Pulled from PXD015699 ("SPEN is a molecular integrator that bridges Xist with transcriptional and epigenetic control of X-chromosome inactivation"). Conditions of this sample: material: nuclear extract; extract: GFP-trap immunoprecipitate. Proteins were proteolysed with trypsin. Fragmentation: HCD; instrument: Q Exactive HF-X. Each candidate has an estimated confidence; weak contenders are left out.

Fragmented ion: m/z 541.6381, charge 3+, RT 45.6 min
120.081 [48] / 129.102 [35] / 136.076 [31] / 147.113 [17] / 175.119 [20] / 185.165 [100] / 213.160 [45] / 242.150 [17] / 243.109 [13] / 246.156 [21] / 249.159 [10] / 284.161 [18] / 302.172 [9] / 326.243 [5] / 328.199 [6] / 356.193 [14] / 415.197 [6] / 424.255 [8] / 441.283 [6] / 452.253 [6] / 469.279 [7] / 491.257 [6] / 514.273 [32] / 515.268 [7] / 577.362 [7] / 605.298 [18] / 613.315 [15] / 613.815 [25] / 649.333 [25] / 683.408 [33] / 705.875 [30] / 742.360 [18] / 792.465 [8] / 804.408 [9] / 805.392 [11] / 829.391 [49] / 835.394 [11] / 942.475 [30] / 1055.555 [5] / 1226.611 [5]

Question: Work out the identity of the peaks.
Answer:
* 175.119 = y(1)
* 491.257 = y(4)
* 605.298 = y(5)
* 742.360 = y(6)
* 829.391 = y(7)
* 415.197 = y(7)^2
* 942.475 = y(8)
* 1055.555 = y(9)
* 1226.611 = y(11)
* 613.815 = y(11)^2
* 649.333 = y(12)^2
* 705.875 = y(13)^2
* 213.160 = b(2)
* 326.243 = b(3)
* 185.165 = a(2)
* 242.150 = internal LAG
* 243.109 = internal AGN
* 356.193 = internal LAGN

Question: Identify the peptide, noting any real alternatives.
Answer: VILAGNLLSHNTQSR
Confidence: 99%

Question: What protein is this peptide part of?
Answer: DNA polymerase delta subunit 2 (Pold2, O35654), residues 241 to 255.

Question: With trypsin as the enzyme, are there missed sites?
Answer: No missed sites.

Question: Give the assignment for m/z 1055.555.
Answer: The ion y(9) gives the peak at m/z 1055.555; it corresponds to the last 9 residues (LLSHNTQSR), charge 1+.